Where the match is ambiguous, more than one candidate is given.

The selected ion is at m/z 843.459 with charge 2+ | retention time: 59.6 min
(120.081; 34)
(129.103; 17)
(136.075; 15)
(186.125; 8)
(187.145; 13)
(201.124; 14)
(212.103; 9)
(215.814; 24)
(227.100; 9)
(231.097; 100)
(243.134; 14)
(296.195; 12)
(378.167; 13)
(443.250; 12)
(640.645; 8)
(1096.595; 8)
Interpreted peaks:
231.097	y2 +PD
378.167	y3 +F
201.124	b2 +VT
443.250	b4 +LE
1096.595	b11
296.195	b3-18
186.125	GK internal
212.103	PN internal
243.134	LE internal
120.081	imm(F)
Top hit: VTLELGGKSPNIVFPD
ID confidence: fairly confident
Modified residues: none
Chemical formula: C77H124N18O24
Calculated mass: 1684.9036 Da
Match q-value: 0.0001
Measured neutral mass: 1684.903 Da
Specificity: one end was not made by the enzyme

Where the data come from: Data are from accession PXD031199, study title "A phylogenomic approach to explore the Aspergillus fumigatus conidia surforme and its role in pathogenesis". Sample conditions: material: conidial surface peptides (trypsin shaving); medium: potato dextrose agar. Proteolysis was carried out with trypsin. The peptides were measured on Q Exactive HF.